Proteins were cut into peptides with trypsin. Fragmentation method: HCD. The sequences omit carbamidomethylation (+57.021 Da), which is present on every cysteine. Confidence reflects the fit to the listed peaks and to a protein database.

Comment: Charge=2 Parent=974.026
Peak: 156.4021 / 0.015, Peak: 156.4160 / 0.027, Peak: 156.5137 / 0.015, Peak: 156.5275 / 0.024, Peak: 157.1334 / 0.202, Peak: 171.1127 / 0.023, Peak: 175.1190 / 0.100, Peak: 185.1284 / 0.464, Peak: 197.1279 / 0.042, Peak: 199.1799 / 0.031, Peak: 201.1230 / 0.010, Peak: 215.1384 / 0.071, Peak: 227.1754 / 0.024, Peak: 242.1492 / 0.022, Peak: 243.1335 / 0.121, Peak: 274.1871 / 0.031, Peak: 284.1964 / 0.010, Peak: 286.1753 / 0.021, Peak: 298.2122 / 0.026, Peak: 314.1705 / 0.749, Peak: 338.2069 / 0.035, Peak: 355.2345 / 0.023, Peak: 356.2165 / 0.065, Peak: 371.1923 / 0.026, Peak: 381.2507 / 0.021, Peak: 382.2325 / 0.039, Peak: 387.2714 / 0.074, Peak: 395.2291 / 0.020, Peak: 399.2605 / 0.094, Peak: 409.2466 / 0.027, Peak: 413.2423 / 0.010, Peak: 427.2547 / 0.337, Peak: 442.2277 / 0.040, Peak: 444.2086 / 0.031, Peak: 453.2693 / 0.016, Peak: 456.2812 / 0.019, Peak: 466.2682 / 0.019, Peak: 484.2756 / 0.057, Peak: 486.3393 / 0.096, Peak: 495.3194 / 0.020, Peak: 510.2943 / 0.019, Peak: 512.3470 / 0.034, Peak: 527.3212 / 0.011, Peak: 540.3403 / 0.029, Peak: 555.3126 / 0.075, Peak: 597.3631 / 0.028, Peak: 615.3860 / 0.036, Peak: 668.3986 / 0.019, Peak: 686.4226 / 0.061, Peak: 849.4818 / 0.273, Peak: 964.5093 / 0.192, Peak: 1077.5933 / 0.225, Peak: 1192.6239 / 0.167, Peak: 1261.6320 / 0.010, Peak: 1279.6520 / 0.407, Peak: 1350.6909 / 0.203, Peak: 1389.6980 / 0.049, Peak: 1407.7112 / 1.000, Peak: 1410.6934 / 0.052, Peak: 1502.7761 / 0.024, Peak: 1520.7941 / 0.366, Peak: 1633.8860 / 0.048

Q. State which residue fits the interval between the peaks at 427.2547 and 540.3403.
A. The gap amounts to 113.0856; the matching residue is leucine or isoleucine (L/I) at residue mass 113.0841.

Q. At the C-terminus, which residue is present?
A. R (arginine).

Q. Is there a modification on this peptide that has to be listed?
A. No reportable modification.

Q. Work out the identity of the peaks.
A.
- 175.1190: y1
- 274.1871: y2
- 387.2714: y3
- 486.3393: y4
- 615.3860: y5
- 686.4226: y6
- 849.4818: y7
- 964.5093: y8
- 1077.5933: y9
- 1192.6239: y10
- 1279.6520: y11
- 1350.6909: y12
- 1407.7112: y13
- 1520.7941: y14
- 1633.8860: y15
- 185.1284: b2
- 314.1705: b3
- 427.2547: b4
- 540.3403: b5
- 597.3631: b6
- 668.3986: b7
- 1261.6320: b12
- 1389.6980: y13-H2O
- 1502.7761: y14-H2O
- 409.2466: b4-H2O
- 157.1334: a2
- 286.1753: a3
- 399.2605: a4
- 512.3470: a5
- 171.1127: internal IG
- 199.1799: internal II-CO
- 215.1384: internal LE-CO
- 227.1754: internal II
- 242.1492: internal IGA
- 243.1335: internal LE
- 284.1964: internal IIG
- 338.2069: internal LEI-H2O
- 355.2345: internal IIGA
- 356.2165: internal LEI
- 413.2423: internal EIIG

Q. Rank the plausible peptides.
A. ALEIIGASDIDYAEVLVR (confidence 99%)

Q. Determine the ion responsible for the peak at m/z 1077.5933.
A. The signal at m/z 1077.5933 is annotated y9: the last 9 residues (IDYAEVLVR), charge 1+.

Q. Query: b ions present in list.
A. b2, b3, b4, b5, b6, b7 and b12.